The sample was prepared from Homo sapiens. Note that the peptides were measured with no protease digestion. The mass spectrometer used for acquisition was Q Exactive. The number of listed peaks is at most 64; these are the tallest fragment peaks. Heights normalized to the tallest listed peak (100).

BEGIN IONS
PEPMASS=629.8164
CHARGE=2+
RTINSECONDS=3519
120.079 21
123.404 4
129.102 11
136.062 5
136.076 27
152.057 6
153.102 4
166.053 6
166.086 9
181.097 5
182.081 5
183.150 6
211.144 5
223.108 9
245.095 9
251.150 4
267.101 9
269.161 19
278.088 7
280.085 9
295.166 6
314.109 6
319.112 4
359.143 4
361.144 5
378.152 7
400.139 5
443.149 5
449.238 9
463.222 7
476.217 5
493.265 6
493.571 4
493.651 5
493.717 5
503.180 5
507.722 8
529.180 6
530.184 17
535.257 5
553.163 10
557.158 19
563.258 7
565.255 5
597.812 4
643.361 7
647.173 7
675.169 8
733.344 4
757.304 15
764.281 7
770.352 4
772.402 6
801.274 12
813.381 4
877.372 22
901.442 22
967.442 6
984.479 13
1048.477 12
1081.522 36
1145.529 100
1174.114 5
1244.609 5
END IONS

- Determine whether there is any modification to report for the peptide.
  Yes. Mods: oxidation on M3.

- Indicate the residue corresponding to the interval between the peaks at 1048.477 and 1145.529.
  Observed 97.052, residue mass 97.053, matched to proline (P).

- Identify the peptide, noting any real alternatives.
  IPM[Oxidation]EEFNLHL 99%

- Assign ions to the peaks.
  269.161  y2
643.361  y5
772.402  y6
901.442  y7
1048.477  y8
1145.529  y9
211.144  b2
877.372  b7
251.150  y2-18
984.479  y8-64
813.381  b7-64
183.150  a2
597.812  precursor-64^2+
503.180  int PM[Oxidation]EE
120.079  Imm-F

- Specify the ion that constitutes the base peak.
  Ion y9 is the peak at m/z 1145.529: the last 9 residues (PMEEFNLHL), charge 1+.